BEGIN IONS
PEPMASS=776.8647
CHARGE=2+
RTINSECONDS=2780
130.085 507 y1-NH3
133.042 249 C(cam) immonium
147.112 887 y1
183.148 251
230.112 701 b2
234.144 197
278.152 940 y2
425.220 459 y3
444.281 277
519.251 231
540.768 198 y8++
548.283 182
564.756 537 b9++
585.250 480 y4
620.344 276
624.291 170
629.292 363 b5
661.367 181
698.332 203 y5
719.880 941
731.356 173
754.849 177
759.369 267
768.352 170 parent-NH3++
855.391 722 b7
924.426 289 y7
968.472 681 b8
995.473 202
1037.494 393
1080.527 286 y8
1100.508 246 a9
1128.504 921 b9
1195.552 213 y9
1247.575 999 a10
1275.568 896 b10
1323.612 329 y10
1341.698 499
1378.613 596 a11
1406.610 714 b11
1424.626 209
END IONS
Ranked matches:
1. TQQDRPEIC(+57.02)FMK [high, 99%]
Modified residues: carbamidomethylation on C9 | Elemental formula: C65H105N19O21S2 | Monoisotopic mass: 1551.7174 Da | Intensity explained: 73% | Backbone bonds with an ion: 9 of 11 | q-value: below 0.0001 | Source protein: Calcium-transporting ATPase type 2C member 1 (ATP2C1, P98194) | Protein positions: 469-480 | Species: Homo sapiens

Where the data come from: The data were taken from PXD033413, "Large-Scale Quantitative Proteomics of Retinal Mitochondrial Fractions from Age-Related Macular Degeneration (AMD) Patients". Species sampled: Homo sapiens. Experimental condition: material: retinal pigment epithelium, organelle-enriched fraction; clinical group: no AMD (Minnesota Grading System stage 1). The digestion used trypsin. Source instrument: Orbitrap Fusion Lumos.